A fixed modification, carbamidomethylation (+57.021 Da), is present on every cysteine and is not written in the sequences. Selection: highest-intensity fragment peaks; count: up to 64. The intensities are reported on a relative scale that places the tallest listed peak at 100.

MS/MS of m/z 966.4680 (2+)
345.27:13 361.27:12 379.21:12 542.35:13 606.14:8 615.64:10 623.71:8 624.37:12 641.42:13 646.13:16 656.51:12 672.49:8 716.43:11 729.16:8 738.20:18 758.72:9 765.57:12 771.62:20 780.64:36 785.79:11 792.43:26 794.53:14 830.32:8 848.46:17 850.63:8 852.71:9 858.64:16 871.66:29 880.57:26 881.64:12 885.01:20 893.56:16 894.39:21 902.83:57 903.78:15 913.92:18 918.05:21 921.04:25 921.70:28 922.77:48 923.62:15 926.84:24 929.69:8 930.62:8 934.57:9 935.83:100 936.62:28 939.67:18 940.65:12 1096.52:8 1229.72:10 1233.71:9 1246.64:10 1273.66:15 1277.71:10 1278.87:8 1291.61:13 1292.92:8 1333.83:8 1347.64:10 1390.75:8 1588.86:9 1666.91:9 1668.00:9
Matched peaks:
345.27: y(3) +PTK
1277.71: y(11)
1390.75: y(12) +I
1666.91: y(14) +LY
379.21: b(3) +HQL
542.35: b(4) +Y
792.43: b(6) +IH
1273.66: b(10)
794.53: b(13)^2 +SNI
893.56: b(15)^2 +PT
641.42: y(6)-18
361.27: b(3)-18
1278.87: y(11) isotope
1668.00: y(14) isotope
Candidates:
#1 HQLYIHETVNSNIPTK, carrying a calcium ion in place of two protons (+37.947 Da) at an undetermined site (0.90)

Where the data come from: The sample was sourced from Ovis aries. Experimental condition: strain: Ile-de-France; material: granulosa cells from preovulatory follicles; fraction: gel band 2. The peptides result from digestion with trypsin. Spectra were acquired on LTQ Orbitrap Velos. Low-resolution MS/MS; allow 0.5 m/z on fragment masses.